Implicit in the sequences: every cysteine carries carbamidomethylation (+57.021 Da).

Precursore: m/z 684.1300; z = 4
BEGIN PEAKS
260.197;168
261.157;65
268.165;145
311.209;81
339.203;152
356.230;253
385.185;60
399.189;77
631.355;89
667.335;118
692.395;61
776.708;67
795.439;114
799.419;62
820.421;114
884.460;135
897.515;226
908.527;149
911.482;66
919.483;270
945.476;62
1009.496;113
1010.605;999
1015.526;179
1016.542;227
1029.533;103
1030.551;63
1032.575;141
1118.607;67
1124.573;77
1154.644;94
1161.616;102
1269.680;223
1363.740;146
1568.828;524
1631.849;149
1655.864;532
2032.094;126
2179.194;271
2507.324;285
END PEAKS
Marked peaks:
| m/z | ion |
|---|---|
| 260.197 | y2 +IK |
| 1118.607 | y10 |
| 2179.194 | y19 |
| 2507.324 | y22 +AEQ |
Proposed peptides:
#1 IIAEQFVSIHHNLLTNASKIEDIK - 60%
Precursor neutral mass: 2732.491 Da
Probably mixed in: GNNVIRPYTPVSDVNQSGEIDFVIKKYDGGK, 5+, precursor 682.75. Ions: y3 261.157, b4 385.185, y7 795.439, y8 908.527, y11 1269.680, y14 1568.828, y15 1655.864

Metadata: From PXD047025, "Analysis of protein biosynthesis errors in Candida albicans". Species sampled: Candida albicans. Conditions of this sample: strain: T0; genotype: wild type; material: cells; medium: YPD; time: exponential phase (OD 1.0-1.5). The protease here was trypsin. The data come from Q Exactive.